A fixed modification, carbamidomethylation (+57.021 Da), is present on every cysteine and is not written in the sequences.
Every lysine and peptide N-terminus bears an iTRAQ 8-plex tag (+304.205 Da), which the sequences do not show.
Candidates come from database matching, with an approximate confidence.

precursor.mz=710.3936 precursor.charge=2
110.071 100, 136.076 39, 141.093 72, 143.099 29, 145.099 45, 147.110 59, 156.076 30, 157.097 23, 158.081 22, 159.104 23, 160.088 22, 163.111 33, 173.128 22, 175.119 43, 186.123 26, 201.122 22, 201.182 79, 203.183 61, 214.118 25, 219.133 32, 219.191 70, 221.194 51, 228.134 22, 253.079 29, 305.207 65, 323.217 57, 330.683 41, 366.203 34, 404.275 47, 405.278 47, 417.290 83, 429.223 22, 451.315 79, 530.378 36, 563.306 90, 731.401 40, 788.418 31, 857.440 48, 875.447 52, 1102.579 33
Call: SGNPAGSLNVSL
Assignment confidence: confident, 99%
Modifications: only the fixed ones | Precursor error: +3.8 ppm | Backbone bonds with an ion: 6 of 11 | Organism: Penaeus vannamei | Cleavage: one end was not made by the enzyme | Order not fixed by the main ion series: S1-N3, P4-A5, L8-N9, S11-L12
Labelled peaks:
201.122  y2-H2O
219.133  y2
563.306  b3
731.401  b5
788.418  b6
857.440  b7-H2O
875.447  b7
1102.579  b9

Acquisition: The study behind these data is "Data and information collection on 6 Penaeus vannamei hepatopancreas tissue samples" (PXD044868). The specimen is from Penaeus vannamei. Recorded for this sample: material: hepatopancreas; treatment: white spot syndrome virus infection; time: 12 h post infection. enzyme=trypsin. Spectra were acquired on Q Exactive HF.